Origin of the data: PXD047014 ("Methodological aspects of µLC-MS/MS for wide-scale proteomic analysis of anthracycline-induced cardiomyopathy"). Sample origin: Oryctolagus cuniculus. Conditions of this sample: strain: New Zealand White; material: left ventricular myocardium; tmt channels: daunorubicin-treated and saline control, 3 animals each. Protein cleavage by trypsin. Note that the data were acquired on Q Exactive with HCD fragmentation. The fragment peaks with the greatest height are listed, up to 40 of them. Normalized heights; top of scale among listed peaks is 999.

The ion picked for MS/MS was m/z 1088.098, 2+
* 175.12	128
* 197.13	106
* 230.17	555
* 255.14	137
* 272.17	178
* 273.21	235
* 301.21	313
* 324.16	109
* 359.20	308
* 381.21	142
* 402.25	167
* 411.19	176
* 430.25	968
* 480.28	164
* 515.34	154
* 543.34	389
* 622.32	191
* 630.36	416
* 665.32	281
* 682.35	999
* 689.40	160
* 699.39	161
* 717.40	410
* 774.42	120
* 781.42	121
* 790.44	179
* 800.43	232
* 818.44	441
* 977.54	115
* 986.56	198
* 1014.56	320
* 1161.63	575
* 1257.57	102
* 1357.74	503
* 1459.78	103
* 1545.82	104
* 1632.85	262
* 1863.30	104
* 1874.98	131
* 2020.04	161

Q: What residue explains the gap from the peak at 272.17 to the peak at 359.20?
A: Gap: 87.03 | Match: serine (S) | Residue mass: 87.03

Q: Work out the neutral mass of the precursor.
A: 2174.181 Da, from (m/z − 1.00728) × 2.

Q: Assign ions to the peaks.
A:
| m/z | ion |
|---|---|
| 175.12 | y1+ |
| 197.13 | int. PV |
| 230.17 | tag ion |
| 255.14 | y2-NH3+ |
| 272.17 | y2+ |
| 273.21 | a1+ |
| 301.21 | b1+ |
| 324.16 | int. PPE |
| 359.20 | y3+ |
| 381.21 | int. PVPS |
| 402.25 | a2+ |
| 411.19 | int. PPES |
| 430.25 | b2+ |
| 480.28 | int. PSPVV |
| 515.34 | a3+ |
| 543.34 | b3+ |
| 630.36 | b4+ |
| 665.32 | y6-NH3+ |
| 682.35 | y6+ |
| 689.40 | a5+ |
| 699.39 | b5-H2O+ |
| 717.40 | b5+ |
| 781.42 | y7+ |
| 790.44 | a6+ |
| 800.43 | b6-H2O+ |
| 818.44 | b6+ |
| 977.54 | y9+ |
| 1014.56 | b8+ |
| 1161.63 | y11+ |
| 1357.74 | y13+ |
| 1545.82 | y15+ |
| 1632.85 | y16+ |
| 1874.98 | y18+ |

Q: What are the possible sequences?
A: [+229.1629]-AELSSTPVPSPVVPPESPR (prob. 0.99)